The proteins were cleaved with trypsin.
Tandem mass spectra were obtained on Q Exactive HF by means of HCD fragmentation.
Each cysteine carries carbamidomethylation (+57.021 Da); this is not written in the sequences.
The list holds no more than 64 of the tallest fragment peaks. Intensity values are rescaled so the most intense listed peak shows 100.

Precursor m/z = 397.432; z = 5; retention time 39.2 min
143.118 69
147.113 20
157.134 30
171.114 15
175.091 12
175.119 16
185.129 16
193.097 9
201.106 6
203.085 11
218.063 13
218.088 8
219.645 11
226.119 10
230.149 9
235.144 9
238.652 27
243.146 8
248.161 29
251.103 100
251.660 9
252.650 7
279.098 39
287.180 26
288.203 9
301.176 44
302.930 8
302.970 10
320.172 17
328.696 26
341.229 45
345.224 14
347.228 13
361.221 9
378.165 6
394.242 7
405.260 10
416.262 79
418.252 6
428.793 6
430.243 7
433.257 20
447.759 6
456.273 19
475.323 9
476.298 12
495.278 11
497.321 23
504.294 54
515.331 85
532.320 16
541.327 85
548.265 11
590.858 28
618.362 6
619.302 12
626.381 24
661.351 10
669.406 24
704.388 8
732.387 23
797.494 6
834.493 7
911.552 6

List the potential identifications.
ALRYPMAVGLNKGHKVTK, probability 0.99

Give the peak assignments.
541.327 y10++, 504.294 b4+, 341.229 b3+, 301.176 b5++, 157.134 a2+, 248.161 y2+, 590.858 y11++, 669.406 y6+, 626.381 y12++, 732.387 b6+, 147.113 y1+, 433.257 int. LRY, 456.273 y8++, 532.320 y10-H2O++, 185.129 b2+, 347.228 y3+, 476.298 a4+, 548.265 int. RYPM, 230.149 y2-H2O+, 475.323 y4+, 361.221 y10+++, 704.388 a6+, 394.242 y11+++, 252.650 b4++, 797.494 y7+, 911.552 y8+, 447.759 y8-NH3++

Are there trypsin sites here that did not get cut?
3 missed: after R3, K12 and K15.